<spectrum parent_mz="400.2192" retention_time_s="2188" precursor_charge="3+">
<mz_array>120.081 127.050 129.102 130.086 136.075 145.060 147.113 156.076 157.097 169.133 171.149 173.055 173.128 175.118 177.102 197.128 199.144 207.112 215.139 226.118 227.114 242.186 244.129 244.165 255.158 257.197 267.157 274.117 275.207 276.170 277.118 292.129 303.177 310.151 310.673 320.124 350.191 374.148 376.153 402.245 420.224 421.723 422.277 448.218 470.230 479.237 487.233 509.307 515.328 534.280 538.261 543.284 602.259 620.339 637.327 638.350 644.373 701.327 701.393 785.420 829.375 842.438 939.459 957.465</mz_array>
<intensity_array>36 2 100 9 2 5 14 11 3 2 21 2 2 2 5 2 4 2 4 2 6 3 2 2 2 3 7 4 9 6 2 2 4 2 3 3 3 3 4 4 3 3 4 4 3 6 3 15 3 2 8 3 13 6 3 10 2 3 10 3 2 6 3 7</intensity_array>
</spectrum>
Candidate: LKN[Deamidated]GFESFKK
ID confidence: near certain
Modifications: deamidation on N3
Molecular formula: C56H87N13O16
Monoisotopic mass: 1197.6394 Da
Precursor error: -3.0 ppm
Bond coverage: 9 of 9
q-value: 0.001
Observed mass: 1197.636 Da
Stretches of unproven order: none
What each peak is:
Imm-F 120.081
y1-H2O 129.102
y1-NH3 130.086
y1 147.113
b2 242.186
y4++ 255.158
y2-H2O 257.197
y2 275.207
y5-H2O++ 310.673
internal-N[Deamidated]GF 320.124
y7++ 421.723
y3 422.277
internal-KN[Deamidated]GF 448.218
y8-H2O++ 470.230
y8++ 479.237
y4 509.307
y9-H2O++ 534.280
y9++ 543.284
y5-H2O 620.339
y5 638.350
y6 785.420
y7 842.438
y8-H2O 939.459
y8 957.465

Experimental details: Biological source: Marchantia polymorpha. Proteins were cut into peptides with trypsin. Instrument used: Orbitrap Exploris 480. Fragmentation used: HCD.